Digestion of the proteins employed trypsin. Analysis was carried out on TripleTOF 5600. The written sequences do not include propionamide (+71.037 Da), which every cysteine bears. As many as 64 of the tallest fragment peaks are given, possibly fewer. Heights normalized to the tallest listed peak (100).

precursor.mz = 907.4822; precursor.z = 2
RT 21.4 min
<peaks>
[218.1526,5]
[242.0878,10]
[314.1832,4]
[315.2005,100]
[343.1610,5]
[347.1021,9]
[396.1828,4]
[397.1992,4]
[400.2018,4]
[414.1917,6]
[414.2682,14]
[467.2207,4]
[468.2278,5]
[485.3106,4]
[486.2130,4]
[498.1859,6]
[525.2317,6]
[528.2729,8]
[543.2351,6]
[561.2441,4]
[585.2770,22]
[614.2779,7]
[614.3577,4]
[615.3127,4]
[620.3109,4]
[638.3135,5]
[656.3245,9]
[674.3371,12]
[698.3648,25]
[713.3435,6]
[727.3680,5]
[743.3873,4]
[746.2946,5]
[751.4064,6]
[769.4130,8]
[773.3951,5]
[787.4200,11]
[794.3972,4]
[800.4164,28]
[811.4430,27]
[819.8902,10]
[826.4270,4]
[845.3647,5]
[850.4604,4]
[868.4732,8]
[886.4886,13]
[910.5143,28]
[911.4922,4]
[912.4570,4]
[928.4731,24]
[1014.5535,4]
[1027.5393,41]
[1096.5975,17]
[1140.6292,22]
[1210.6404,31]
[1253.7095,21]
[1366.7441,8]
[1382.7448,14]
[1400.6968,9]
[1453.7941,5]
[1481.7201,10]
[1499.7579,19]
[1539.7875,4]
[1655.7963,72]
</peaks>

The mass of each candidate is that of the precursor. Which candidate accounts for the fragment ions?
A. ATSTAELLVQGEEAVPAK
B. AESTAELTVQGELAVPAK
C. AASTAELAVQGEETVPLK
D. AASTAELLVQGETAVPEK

ATSTAELLVQGEEAVPAK, candidate A.

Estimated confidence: very high
Ions assigned: y2 (218.1526), y3 (315.2005), b4-H2O (343.1610), b5-H2O (414.1917), y4 (414.2682), y5 (485.3106), b6-H2O (543.2351), b6 (561.2441), y6 (614.3577), b7-H2O (656.3245), b7 (674.3371), y7 (743.3873), b8-H2O (769.4130), b8 (787.4200), y8 (800.4164), b9-H2O (868.4732), b9 (886.4886), y9 (928.4731), b10 (1014.5535), y10 (1027.5393), y11 (1140.6292), y12 (1253.7095), y13 (1382.7448), b14 (1400.6968), y14 (1453.7941), b15-H2O (1481.7201), b15 (1499.7579)